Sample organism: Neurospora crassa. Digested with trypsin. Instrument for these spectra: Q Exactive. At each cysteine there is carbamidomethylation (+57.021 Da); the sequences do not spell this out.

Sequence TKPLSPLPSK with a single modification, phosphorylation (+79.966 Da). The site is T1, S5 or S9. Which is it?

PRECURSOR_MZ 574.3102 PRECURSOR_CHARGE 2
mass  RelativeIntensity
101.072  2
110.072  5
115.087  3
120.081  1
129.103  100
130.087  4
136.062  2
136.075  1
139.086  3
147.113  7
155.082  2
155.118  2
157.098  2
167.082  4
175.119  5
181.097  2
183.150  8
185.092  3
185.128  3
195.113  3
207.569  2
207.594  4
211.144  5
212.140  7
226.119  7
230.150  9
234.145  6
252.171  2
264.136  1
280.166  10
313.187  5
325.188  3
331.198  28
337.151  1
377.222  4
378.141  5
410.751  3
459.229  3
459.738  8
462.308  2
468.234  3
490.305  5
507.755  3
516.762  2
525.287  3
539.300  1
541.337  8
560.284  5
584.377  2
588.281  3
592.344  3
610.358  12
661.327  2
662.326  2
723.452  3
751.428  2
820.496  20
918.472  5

ion(s): b2 at 230.150, y8++ at 459.738 and y8 at 918.472 | fits: S5 | does not fit: T1. y2 at 234.145, y3 at 331.198 and y5 at 541.337: consistent with S5, not with S9. TKPLS[+79.9663]PLPSK, modified at S5.

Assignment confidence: 0.99
Ion assignments:
* 129.103 = y1-H2O
* 130.087 = y1-NH3
* 147.113 = y1
* 212.140 = b2-H2O
* 230.150 = b2
* 234.145 = y2
* 313.187 = y3-H2O
* 331.198 = y3
* 378.141 = int(PLS[+79.9663])
* 410.751 = y8-H3PO4++
* 459.738 = y8++
* 541.337 = y5
* 588.281 = int(PLS[+79.9663]PL)
* 610.358 = y6-H3PO4
* 820.496 = y8-H3PO4
* 918.472 = y8